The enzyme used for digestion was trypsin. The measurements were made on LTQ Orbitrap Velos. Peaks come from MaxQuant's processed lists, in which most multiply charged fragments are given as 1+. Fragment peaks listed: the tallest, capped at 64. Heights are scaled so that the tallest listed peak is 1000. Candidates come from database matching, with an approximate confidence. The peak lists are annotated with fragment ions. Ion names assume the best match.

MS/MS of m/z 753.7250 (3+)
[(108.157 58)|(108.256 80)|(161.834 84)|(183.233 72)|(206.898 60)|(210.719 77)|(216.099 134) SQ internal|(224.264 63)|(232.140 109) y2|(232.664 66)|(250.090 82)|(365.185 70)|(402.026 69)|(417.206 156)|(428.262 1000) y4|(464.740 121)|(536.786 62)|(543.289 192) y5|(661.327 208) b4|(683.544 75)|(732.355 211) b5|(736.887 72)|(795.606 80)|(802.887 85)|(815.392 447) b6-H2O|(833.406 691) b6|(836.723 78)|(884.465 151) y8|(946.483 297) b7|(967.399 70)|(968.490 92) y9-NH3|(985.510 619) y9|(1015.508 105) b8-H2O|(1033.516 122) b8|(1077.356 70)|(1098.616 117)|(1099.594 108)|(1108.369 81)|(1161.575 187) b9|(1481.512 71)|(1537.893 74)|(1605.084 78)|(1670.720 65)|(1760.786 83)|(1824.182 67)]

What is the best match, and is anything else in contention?
#1 [TMT6plex]-AC[Propionamide]ADATLSQITNNIDPVGR 99%

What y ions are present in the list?
y2, y4, y5, y8 and y9.

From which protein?
Guanine nucleotide-binding protein G(I)/G(S)/G(T) subunit beta-1 (Gnb1, P62874), residues 24 to 42.

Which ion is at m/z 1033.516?
At m/z 1033.516 the ion is b8, which denotes the first 8 residues (ACADATLS), charge 1+.

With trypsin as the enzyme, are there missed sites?
It has none.